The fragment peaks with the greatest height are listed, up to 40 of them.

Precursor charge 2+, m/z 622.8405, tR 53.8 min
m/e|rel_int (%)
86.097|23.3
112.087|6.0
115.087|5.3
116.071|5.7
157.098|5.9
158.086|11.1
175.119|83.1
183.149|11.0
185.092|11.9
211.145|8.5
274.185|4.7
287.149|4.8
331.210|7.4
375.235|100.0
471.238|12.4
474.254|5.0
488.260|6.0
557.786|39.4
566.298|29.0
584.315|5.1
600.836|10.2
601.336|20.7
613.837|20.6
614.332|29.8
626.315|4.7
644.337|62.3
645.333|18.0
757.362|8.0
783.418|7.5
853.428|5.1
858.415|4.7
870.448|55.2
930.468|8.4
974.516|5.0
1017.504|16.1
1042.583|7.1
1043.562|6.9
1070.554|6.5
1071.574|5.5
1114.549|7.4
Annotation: 175.119 (y1 +R) | 274.185 (y2 +V) | 375.235 (y3 +T) | 644.337 (y6 +PGD) | 474.254 (y8++ +FR) | 566.298 (y10++ +PS) | 211.145 (b2 +IP) | 601.336 (b5 +SFR) | 870.448 (b8 +PGD) | 1070.554 (b10 +TV) | 626.315 (y6-H2O) | 783.418 (y7-NH3) | 930.468 (y8-NH3) | 1017.504 (y9-NH3) | 1114.549 (y10-NH3) | 557.786 (y10-NH3++) | 584.315 (b5-NH3) | 853.428 (b8-NH3) | 183.149 (a2) | 613.837 (precursor-H2O++) | 614.332 (precursor-NH3++) | 157.098 (internal PS-CO) | 185.092 (internal PS) | 488.260 (internal PSFR) | 86.097 (L/I immonium) | 112.087 (R-NH3 immonium)
Proposed peptide: IPSFRPGDTVR
Conf.: very high
Chemical formula: C55H89N17O16
Intensity explained: 84%
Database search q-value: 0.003
Source protein: Large ribosomal subunit protein bL19 (rplS, Q97QC6)
Location: 17-27
Species: Streptococcus pneumoniae
Residues the ladder does not order: F4-R5, P6-D8

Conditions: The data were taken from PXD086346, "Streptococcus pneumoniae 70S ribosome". The origin of the sample is Streptococcus pneumoniae TIGR4. Sample conditions: strain: TIGR4; material: purified 70S ribosome; genotype: wild type; extract: in-gel trypsin digest, three gel slices. Digestion was done with trypsin. Instrument | Q Exactive HF.